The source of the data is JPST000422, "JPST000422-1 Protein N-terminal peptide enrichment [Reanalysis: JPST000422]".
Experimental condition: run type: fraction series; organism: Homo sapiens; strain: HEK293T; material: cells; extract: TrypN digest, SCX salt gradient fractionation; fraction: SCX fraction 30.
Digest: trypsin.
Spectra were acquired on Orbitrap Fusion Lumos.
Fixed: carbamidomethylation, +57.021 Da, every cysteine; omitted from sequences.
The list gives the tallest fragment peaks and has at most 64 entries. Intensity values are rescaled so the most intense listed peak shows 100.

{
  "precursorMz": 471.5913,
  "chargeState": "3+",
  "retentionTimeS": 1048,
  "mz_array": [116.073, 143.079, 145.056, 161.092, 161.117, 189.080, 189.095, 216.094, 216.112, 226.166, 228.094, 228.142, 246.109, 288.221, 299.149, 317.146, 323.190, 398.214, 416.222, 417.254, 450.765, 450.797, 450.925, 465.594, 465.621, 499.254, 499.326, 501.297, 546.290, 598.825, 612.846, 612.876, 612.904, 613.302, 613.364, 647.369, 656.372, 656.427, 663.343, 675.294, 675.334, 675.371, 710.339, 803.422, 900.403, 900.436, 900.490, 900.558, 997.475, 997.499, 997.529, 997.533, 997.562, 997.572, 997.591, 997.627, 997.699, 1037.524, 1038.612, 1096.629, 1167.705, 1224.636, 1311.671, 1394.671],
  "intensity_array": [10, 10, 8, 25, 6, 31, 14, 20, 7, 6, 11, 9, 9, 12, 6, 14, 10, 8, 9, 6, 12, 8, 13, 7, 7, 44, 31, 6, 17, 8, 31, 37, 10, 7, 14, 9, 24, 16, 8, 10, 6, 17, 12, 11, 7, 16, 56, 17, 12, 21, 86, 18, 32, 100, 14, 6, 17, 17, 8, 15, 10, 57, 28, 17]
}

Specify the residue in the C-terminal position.
Arginine, symbol R.

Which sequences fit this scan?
{"TSGAVPPKEEELR": "99%"}

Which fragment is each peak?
[(417.254, "y3+"), (546.290, "y4+"), (675.334, "y5+"), (803.422, "y6+"), (900.490, "y7+"), (997.533, "y8+"), (499.254, "y8++"), (1096.629, "y9+"), (1224.636, "y11+"), (612.846, "y11++"), (1311.671, "y12+"), (656.372, "y12++"), (189.080, "b2+"), (246.109, "b3+"), (317.146, "b4+"), (416.222, "b5+"), (647.369, "y12-H2O++"), (228.094, "b3-H2O+"), (398.214, "b5-H2O+"), (161.092, "a2+"), (465.594, "precursor-H2O+++"), (710.339, "int. PPKEEE")]

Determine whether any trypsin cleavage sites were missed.
Cleavage was missed after K8, for a total of 1.

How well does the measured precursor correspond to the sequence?
The error is +15.1 ppm relative to the theoretical m/z of 471.5842.